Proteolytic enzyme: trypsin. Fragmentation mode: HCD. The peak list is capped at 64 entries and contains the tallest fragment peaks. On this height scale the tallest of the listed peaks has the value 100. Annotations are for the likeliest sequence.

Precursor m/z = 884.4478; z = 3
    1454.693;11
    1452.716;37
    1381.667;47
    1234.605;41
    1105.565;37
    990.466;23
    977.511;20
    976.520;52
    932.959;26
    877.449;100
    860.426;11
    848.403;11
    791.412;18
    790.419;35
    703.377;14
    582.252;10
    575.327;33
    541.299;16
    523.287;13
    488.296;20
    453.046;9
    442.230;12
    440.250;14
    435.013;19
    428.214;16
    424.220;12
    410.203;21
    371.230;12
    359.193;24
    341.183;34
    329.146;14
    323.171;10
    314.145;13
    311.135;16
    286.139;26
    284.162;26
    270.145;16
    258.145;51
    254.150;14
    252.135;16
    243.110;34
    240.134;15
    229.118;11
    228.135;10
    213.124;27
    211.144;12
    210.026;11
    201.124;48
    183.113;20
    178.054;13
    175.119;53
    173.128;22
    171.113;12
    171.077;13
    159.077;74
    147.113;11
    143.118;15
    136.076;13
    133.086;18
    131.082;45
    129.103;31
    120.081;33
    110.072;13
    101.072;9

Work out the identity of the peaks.
175.119 = y1, 488.296 = y5, 575.327 = y6, 703.377 = y7, 790.419 = y8, 877.449 = y9, 976.520 = y10, 1105.565 = y11, 1234.605 = y12, 1381.667 = y13, 1452.716 = y14, 932.959 = y18++, 990.466 = y19++, 159.077 = b2, 258.145 = b3, 359.193 = b4, 860.426 = y9-NH3, 240.134 = b3-H2O, 341.183 = b4-H2O, 428.214 = b5-H2O, 541.299 = b6-H2O, 131.082 = a2, 143.118 = internal-AV-CO, 171.113 = internal-AV, 173.128 = internal-VT-CO, 183.113 = internal-VT-H2O, 201.124 = internal-VT, 228.135 = internal-LN, 229.118 = internal-LD, 243.110 = internal-NQ, 286.139 = internal-LDG, 314.145 = internal-NQA, 101.072 = Q immonium, 120.081 = F immonium

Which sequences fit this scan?
SAVTSLLDGLNQAFEEVSSQSGGAKR (confident, 99%)

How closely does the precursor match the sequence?
m/z (calc) = 884.4472; error = +0.7 ppm.

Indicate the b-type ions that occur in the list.
b2, b3 and b4.

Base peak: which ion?
Ion: y9. m/z: 877.449. Corresponds to the last 9 residues (SSQSGGAKR), charge 1+.